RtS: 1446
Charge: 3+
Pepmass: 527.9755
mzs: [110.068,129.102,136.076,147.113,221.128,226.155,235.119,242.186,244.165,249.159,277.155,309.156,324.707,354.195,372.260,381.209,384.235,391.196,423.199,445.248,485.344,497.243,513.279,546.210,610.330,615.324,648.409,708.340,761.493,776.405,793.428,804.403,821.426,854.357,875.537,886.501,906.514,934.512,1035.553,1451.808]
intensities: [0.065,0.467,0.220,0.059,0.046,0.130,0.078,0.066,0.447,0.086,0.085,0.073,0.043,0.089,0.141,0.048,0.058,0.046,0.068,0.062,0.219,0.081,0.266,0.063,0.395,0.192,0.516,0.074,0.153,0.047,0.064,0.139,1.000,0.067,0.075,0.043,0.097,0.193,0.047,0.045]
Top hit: LNREPPNIYLKPK
Conf.: confident
Theoretical neutral mass: 1580.9039 Da; Precursor mass error: +0.5 ppm; Intensity explained: 85%; Backbone bonds with an ion: 10 of 12; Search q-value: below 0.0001; Organism: Sordaria macrospora; Neutral mass: 1580.905 Da; Order not fixed by the main ion series: L1-R3
Peak assignments: 129.102 y1-H2O+, 136.076 imm(Y), 147.113 y1+, 226.155 y2-H2O+, 242.186 LK internal, 244.165 y2+, 249.159 IY-CO internal, 277.155 IY internal, 309.156 PPN internal, 324.707 y5++, 354.195 b6++, 372.260 y3+, 384.235 b3+, 391.196 NIY internal, 485.344 y4+, 497.243 NREP internal, 513.279 b4+, 610.330 b5+, 648.409 y5+, 761.493 y6+, 793.428 a7+, 804.403 b7-NH3+, 821.426 b7+, 875.537 y7+, 906.514 a8+, 934.512 b8+, 1451.808 y12-NH3+

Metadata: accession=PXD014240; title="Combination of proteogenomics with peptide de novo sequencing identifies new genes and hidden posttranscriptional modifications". The material is from Sordaria macrospora. Recorded for this sample: strain: R19027 (wild type); genotype: wild type; genome: PRJNA391581; material: mycelium; time: 7 days; medium: BMM liquid medium; method: trypsin digestion, pH 8. The digest was prepared with trypsin.